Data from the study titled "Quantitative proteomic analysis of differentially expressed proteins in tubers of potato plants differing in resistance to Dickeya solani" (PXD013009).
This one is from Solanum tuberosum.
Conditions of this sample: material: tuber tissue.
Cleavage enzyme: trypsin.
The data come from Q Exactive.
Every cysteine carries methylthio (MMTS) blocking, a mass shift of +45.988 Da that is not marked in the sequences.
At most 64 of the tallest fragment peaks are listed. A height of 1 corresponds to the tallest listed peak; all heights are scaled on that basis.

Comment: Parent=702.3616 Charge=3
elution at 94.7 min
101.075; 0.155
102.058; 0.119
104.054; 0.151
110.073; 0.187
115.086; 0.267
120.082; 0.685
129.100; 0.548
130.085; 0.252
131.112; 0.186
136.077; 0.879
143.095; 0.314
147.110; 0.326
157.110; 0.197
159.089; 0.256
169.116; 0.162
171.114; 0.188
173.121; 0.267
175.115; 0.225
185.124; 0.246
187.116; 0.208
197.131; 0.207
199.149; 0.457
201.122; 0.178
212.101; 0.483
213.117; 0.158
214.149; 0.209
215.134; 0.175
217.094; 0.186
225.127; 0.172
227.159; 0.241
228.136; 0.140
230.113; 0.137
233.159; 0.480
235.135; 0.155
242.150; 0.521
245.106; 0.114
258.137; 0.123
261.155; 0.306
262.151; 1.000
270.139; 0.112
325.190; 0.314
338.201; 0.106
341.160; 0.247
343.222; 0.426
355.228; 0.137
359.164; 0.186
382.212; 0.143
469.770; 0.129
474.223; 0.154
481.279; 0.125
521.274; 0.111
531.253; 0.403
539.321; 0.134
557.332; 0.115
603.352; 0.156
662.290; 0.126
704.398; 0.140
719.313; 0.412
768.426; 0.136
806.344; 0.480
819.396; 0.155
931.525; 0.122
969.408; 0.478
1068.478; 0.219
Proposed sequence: IQTLTPNIGVVYSGMGPDSR
Confidence: firm
Also possible: none close
Modifications: none | Monoisotopic mass: 2104.0623 Da | Neutral mass: 2104.063 Da
What each peak is: 104.054 is imm. M; 136.077 is imm. Y; 157.110 is y1-H2O; 225.127 is b2-NH3; 242.150 is b2; 262.151 is y2; 325.190 is b3-H2O; 359.164 is y3-H2O; 382.212 is internal PNIG; 481.279 is internal PNIGV; 531.253 is y5; 539.321 is b5-H2O; 557.332 is b5; 662.290 is y6; 719.313 is y7; 768.426 is b7; 806.344 is y8; 969.408 is y9; 1068.478 is y10